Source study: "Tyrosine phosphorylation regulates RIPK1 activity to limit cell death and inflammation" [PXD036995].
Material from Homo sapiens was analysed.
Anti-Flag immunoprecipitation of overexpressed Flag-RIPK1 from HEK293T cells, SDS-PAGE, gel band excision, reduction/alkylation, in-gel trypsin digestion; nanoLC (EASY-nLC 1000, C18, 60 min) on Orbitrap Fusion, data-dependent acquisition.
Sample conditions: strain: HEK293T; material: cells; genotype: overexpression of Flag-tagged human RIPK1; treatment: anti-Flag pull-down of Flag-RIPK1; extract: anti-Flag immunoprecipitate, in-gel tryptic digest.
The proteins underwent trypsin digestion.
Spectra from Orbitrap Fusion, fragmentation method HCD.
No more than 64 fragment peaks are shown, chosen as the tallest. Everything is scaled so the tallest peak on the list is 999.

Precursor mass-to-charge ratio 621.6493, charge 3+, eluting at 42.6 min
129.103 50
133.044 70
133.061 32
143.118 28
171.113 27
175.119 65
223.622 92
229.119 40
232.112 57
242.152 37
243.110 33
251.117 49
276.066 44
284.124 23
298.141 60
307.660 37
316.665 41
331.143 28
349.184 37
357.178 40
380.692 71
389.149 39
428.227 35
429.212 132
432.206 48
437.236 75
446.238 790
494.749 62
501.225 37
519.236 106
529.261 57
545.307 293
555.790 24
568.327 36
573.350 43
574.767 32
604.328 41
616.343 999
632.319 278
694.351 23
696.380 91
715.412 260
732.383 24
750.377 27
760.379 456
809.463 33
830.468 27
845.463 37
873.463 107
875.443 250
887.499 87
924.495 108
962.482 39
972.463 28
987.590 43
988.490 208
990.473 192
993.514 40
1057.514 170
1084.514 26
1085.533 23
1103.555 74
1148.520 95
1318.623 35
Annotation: imm(C(cam)) = 133.044; internal-VA-CO = 143.118; internal-VA = 171.113; y1 = 175.119; y4^2 = 223.622; internal-LD = 229.119; internal-LQ = 242.152; b4-H2O^2 = 251.117; internal-DC[Carbamidomethyl] = 276.066; b5-H2O^2 = 307.660; b5^2 = 316.665; internal-C[Carbamidomethyl]VA = 331.143; y3 = 349.184; internal-QLD = 357.178; b6^2 = 380.692; internal-LDC[Carbamidomethyl] = 389.149; y4-H2O = 428.227; y4-NH3 = 429.212; b3 = 432.206; b7^2 = 437.236; y4 = 446.238; b8^2 = 494.749; b4-H2O = 501.225; b4 = 519.236; y5 = 545.307; b9^2 = 574.767; a5 = 604.328; y6 = 616.343; b5 = 632.319; b6-CH4SO = 696.380; y7 = 715.412; a6 = 732.383; b6 = 760.379; b7-CH4SO = 809.463; a7 = 845.463; b7 = 873.463; y8 = 875.443; b8-CH4SO = 924.495; y9-H2O = 972.463; b8 = 988.490; y9 = 990.473; y10 = 1103.555; b9 = 1148.520; b11 = 1318.623
Peptide: RM[Oxidation]QSLQLDC[Carbamidomethyl]VAVPSSR
Probability correct: 99%
PTMs: oxidation on M2 and carbamidomethylation on C9
Theoretical neutral mass: 1861.9139 Da
Bonds covered: 12 of 15
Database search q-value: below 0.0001
Protein match: Receptor-interacting serine/threonine-protein kinase 1 (RIPK1, Q13546)
Organism: Homo sapiens
Observed mass: 1861.926 Da